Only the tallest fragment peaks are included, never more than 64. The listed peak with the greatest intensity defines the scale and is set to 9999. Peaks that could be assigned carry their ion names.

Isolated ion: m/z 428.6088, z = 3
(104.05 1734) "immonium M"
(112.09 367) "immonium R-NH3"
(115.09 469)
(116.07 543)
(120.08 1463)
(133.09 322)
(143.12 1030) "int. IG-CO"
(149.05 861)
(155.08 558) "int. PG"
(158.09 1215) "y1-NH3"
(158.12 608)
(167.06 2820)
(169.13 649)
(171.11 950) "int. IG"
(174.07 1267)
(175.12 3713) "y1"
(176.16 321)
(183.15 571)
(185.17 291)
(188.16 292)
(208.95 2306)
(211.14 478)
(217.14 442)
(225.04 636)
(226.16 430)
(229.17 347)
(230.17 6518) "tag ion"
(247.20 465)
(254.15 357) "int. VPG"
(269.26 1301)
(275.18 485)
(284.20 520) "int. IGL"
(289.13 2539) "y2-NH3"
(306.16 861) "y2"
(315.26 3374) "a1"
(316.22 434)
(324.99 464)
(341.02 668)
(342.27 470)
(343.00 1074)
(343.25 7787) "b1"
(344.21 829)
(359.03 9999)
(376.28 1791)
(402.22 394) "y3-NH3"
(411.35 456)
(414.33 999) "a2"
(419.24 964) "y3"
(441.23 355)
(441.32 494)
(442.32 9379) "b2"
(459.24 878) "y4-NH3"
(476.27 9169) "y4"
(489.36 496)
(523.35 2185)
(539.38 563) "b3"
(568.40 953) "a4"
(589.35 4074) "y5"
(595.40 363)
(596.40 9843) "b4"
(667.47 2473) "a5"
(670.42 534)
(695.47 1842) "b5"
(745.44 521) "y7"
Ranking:
- (+229.16)-IVPGVIGLMR (confidence 0.99)
Modifications: a TMT 6/10/11-plex tag on the N-terminus
Precursor error: +3.7 ppm
Intensity explained: 66%
Bond coverage: 9 of 9
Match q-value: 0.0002
Neutral mass: 1282.805 Da

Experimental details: The analysed material came from Mus musculus. Experimental condition: material: skeletal muscle. The digestion used trypsin. Acquisition instrument: Q Exactive HF.